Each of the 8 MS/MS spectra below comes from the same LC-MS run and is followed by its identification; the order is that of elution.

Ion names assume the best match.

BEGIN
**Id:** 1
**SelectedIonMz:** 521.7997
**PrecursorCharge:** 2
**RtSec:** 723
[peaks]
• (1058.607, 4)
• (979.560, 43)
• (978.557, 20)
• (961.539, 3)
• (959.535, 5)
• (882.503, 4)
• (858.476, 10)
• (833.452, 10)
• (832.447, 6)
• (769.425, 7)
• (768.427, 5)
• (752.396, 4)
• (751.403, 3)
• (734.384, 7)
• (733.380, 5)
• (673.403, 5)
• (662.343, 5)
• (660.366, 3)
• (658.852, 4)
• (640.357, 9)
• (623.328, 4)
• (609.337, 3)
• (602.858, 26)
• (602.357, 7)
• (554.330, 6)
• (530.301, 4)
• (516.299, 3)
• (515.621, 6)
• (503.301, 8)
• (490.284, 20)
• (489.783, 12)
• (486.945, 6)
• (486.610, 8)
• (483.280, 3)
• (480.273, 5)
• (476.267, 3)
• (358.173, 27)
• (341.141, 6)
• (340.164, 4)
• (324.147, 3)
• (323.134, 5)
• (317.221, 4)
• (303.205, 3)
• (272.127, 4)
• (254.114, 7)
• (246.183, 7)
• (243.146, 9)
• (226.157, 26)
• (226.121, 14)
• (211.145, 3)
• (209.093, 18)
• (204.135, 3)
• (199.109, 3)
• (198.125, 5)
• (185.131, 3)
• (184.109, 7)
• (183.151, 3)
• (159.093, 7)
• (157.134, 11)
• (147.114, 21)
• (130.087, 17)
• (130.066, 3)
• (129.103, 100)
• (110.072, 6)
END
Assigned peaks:
* 147.11 = y1 +K
* 204.14 = y2 +G
* 303.21 = y3 +V
* 673.40 = y6 +QEI
* 858.48 = y8 +GQ
* 185.13 = b2 +AL
* 129.10 = y1-H2O
* 130.09 = y1-NH3
* 157.13 = a2
Suggested sequence: ALGQQEIVGK, very likely
Mods: none | Precursor error: +2.9 ppm | Protein's organism: Acididesulfobacillus acetoxydans
Probable second peptide in the scan: NKDPKPLQHWAVK, 3+, precursor 520.96. Ions: b2 243.15, y2 246.18, y3 317.22, b3 358.17, y4 503.30, y5 640.36, y6 768.43, y8 978.56

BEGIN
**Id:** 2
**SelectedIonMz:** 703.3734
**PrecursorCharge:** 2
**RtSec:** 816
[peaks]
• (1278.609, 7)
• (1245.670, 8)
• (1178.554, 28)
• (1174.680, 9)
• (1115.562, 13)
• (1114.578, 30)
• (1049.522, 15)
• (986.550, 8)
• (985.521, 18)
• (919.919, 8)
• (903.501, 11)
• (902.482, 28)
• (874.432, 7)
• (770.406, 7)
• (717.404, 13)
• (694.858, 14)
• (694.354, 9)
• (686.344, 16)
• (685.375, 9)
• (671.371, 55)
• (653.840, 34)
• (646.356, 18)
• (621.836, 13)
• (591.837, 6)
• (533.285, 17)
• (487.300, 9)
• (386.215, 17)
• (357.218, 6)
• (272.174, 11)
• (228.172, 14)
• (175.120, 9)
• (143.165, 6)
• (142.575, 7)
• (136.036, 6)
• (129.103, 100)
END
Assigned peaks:
* 175.12 = y1 +R
* 386.22 = y4 +GPG
* 533.29 = y5 +F
* 646.36 = y6 +L
* 717.40 = y7 +A
* 902.48 = y9 +GQ
* 1049.52 = y10 +M(+15.99)
* 1178.55 = y11 +E
* 653.84 = y12²⁺ +K
* 228.17 = b2 +VK
* 357.22 = b3 +E
* 985.52 = y10-CH4SO
* 621.84 = y12-CH4SO²⁺
* 671.37 = prec-CH4SO²⁺
* 694.35 = prec-H2O²⁺
* 694.86 = prec-NH3²⁺
Suggested sequence: VKEM(+15.99)GQALFGPGR, near certain
Mods: oxidation on M4 | Precursor error: +9.9 ppm | Protein's organism: Acididesulfobacillus acetoxydans

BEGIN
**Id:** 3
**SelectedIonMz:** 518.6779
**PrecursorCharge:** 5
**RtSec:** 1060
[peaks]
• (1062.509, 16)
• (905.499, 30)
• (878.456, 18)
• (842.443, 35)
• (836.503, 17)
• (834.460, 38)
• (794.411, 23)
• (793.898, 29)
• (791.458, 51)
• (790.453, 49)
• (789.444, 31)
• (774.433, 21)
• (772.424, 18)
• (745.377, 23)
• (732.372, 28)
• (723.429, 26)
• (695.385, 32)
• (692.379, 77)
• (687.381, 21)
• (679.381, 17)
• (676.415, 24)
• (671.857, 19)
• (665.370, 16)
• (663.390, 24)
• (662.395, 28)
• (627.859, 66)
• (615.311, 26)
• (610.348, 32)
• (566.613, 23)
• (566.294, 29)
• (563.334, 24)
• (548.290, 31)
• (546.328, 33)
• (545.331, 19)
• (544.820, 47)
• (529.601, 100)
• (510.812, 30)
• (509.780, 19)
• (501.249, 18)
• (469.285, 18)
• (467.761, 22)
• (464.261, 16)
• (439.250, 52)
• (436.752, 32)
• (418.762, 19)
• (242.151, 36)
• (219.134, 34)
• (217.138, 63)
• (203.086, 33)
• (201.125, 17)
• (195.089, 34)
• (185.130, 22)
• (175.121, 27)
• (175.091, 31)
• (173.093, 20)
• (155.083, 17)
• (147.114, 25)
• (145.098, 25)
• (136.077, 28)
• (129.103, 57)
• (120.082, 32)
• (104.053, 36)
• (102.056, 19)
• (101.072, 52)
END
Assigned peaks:
* 147.11 = y1 +K
* 1062.51 = y9
* 745.38 = y14²⁺
* 793.90 = y15²⁺ +P
* 529.60 = y15³⁺
* 464.26 = b5
* 563.33 = b6 +V
* 676.42 = b7 +L
* 671.86 = b14²⁺
* 129.10 = y1-H2O
* 615.31 = y11-H2O²⁺
* 101.07 = imm Q
* 104.05 = imm M
Suggested sequence: GGVHLVLQAQPGANGKPITKDDMDK, very likely
Mods: none | Precursor error: +5.8 ppm | Protein's organism: Acididesulfobacillus acetoxydans

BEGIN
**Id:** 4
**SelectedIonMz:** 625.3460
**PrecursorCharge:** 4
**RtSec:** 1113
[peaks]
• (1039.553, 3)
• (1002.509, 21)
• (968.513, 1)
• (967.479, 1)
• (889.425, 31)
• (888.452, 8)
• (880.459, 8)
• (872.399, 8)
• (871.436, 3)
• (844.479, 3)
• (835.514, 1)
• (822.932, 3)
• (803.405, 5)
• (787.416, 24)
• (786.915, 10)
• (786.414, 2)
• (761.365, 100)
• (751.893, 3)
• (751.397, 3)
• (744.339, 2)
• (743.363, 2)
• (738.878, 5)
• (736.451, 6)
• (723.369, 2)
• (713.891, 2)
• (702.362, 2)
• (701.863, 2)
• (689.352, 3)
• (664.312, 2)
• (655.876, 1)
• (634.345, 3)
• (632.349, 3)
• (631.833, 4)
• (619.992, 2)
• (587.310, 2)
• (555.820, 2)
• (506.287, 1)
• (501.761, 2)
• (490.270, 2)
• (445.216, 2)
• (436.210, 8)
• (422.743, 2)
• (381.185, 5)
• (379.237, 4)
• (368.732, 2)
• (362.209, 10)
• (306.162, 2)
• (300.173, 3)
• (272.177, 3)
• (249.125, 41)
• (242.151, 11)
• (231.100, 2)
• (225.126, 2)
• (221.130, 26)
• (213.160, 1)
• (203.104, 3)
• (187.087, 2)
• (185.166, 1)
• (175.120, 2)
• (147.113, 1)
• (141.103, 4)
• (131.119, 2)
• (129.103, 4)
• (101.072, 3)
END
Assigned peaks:
* 147.11 = y1 +K
* 634.35 = y6
* 844.48 = y8 +PL
* 422.74 = y8²⁺
* 213.16 = b2 +VL
* 506.29 = b9²⁺
* 555.82 = b10²⁺ +V
* 655.88 = b12²⁺ +VT
* 129.10 = y1-H2O
* 185.17 = a2
* 101.07 = imm Q
Suggested sequence: VLKGNRDEVVVTTDQPLGVTTEK, very likely
Mods: none | Precursor error: +6.4 ppm | Protein's organism: Acididesulfobacillus acetoxydans
Probable second peptide in the scan: TFIQPTQEMR, 2+, precursor 625.82. Ions: y1 175.12, b2 249.13, y2 306.16, b3 362.21, b4 490.27, y5 664.31, y6 761.37, y7 889.43, y8 1002.51

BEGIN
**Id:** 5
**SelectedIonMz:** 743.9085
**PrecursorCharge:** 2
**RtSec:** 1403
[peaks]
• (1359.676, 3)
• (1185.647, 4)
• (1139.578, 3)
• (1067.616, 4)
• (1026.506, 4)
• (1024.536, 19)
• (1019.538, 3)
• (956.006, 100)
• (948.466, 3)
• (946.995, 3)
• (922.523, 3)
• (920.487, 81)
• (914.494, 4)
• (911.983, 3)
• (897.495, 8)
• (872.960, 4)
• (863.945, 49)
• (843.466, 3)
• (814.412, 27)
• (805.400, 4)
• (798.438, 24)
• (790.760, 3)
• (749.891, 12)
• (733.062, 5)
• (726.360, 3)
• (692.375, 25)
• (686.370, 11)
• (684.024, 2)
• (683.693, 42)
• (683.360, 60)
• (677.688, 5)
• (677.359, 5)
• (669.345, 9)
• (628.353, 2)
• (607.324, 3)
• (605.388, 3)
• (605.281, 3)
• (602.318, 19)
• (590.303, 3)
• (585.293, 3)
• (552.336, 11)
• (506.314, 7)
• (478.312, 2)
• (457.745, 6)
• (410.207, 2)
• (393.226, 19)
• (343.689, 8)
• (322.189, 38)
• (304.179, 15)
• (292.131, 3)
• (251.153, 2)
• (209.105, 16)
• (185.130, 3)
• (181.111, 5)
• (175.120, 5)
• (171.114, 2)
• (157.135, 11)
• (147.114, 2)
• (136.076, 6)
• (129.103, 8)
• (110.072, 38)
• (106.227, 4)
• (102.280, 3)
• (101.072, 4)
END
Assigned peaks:
* 147.11 = y1 +K
* 602.32 = y6
* 798.44 = y8 +PV
* 1067.62 = y11 +GLV
* 292.13 = b3 +AGY
* 590.30 = b6 +QGL
* 129.10 = y1-H2O
* 585.29 = y6-NH3
* 101.07 = a2
* 136.08 = imm Y
Suggested sequence: AGYQGLVPVPAGETK, very likely
Mods: none | Precursor error: +13.2 ppm | Protein's organism: Acididesulfobacillus acetoxydans
Probable second peptide in the scan: AIHALVEDQVLEVEPGRNSR, 3+, precursor 744.73. Ions: y1 175.12, b2 185.13, b3 322.19, b4 393.23, b5 506.31, y6 686.37

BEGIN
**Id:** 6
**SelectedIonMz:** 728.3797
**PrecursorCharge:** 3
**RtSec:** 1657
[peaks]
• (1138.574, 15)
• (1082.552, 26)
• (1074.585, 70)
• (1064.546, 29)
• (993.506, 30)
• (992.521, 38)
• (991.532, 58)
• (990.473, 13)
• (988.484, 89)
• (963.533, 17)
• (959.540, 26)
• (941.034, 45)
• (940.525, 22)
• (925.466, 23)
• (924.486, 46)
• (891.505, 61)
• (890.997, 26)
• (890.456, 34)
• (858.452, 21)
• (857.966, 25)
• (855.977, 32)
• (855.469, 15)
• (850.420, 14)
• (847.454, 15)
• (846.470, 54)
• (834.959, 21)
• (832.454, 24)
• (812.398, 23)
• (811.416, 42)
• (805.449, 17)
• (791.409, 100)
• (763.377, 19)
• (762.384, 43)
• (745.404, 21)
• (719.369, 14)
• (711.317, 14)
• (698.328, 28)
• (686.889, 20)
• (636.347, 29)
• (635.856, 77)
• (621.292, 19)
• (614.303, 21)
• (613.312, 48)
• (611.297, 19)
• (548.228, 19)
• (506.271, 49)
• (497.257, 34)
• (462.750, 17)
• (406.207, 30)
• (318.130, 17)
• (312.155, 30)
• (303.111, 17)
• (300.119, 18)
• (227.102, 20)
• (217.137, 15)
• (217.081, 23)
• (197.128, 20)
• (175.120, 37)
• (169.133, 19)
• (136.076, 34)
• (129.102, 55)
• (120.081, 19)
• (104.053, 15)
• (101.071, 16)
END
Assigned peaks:
* 762.38 = y7
* 988.48 = y9 +PE
* 698.33 = b6
* 811.42 = b7 +L
* 406.21 = b7²⁺
* 924.49 = b8 +L
* 462.75 = b8²⁺
* 506.27 = b9²⁺ +S
* 1082.55 = b10 +A
* 129.10 = y1-H2O
* 993.51 = b9-H2O
* 497.26 = b9-H2O²⁺
* 1064.55 = b10-H2O
* 101.07 = imm Q
* 104.05 = imm M
* 136.08 = imm Y
Suggested sequence: HPYTQALLSAIPEPQVSGM(+15.99)K, very likely
Mods: oxidation on M19 | Precursor error: +3.7 ppm | Protein's organism: Acididesulfobacillus acetoxydans

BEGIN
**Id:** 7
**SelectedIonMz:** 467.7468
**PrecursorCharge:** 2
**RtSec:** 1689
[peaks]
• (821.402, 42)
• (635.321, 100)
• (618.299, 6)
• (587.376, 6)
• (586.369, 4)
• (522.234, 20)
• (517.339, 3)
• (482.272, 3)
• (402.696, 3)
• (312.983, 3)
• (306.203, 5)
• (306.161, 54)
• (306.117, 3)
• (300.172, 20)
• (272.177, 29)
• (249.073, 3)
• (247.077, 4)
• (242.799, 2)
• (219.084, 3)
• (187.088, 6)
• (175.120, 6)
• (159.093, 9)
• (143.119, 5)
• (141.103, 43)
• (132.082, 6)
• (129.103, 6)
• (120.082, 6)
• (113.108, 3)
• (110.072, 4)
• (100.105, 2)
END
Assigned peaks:
* 175.12 = y1 +R
* 306.16 = y2 +M
* 522.23 = y4 +TD
* 635.32 = y5 +L
* 821.40 = y6 +W
* 300.17 = b2 +IW
* 618.30 = y5-NH3
* 272.18 = a2
* 247.08 = internal-DM
* 159.09 = imm W
Suggested sequence: IWLTDMR, near certain
Mods: none | Precursor error: +5.2 ppm | Protein's organism: Acididesulfobacillus acetoxydans

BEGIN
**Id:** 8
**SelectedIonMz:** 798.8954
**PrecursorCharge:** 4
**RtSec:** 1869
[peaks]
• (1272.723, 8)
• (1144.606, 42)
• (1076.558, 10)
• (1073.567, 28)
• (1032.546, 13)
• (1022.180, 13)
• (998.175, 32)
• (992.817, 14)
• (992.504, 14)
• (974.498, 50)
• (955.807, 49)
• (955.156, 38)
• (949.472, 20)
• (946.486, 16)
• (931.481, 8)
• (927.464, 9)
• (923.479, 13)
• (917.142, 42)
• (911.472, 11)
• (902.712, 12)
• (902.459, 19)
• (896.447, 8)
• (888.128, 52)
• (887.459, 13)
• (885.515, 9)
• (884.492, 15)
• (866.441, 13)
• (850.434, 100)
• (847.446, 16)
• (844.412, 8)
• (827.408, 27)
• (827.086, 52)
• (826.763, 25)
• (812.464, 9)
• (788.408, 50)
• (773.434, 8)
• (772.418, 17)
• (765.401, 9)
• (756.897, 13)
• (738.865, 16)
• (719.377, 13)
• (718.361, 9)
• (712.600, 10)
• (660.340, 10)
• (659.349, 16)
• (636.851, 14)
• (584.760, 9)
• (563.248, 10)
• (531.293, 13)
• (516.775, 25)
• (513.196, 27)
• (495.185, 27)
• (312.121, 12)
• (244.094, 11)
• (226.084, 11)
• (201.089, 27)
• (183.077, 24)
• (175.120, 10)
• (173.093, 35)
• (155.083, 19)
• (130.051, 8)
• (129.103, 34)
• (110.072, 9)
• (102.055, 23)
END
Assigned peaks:
* 175.12 = y1 +R
* 531.29 = y4 +ENL
* 659.35 = y5 +Q
* 887.46 = y7 +DL
* 974.50 = y8 +S
* 1073.57 = y9 +V
* 1144.61 = y10 +A
* 1272.72 = y11 +K
* 636.85 = y11²⁺
* 765.40 = y13²⁺ +QE
* 866.44 = y15²⁺ +SD
* 788.41 = y20³⁺
* 826.76 = y21³⁺ +D
* 850.43 = y22³⁺ +A
* 888.13 = y23³⁺ +L
* 917.14 = y24³⁺ +S
* 955.16 = y25³⁺ +N
* 998.18 = y26³⁺ +E
* 201.09 = b2 +EA
* 756.90 = y13-NH3²⁺
* 183.08 = b2-H2O
* 312.12 = b3-H2O
* 513.20 = b5-H2O
* 102.06 = a1
* 173.09 = a2
* 226.08 = internal-EN-H2O
* 244.09 = internal-EN
Suggested sequence: EAENSLADYRAQLSDQEKAVSDLQENLR, near certain
Mods: none | Precursor error: +6.1 ppm | Protein's organism: Acididesulfobacillus acetoxydans

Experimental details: This sample is of Acididesulfobacillus acetoxydans origin. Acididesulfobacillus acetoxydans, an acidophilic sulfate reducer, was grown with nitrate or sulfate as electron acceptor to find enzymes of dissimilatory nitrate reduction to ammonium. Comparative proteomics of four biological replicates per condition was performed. Experimental condition: strain: DSM 29876; material: cells; medium: anoxic basal medium with glycerol and yeast extract; time: mid-exponential phase; treatment: nitrate as electron acceptor (20 mM nitrate). Protein cleavage by trypsin. MS instrument: Orbitrap Exploris 480 | fragmentation: HCD.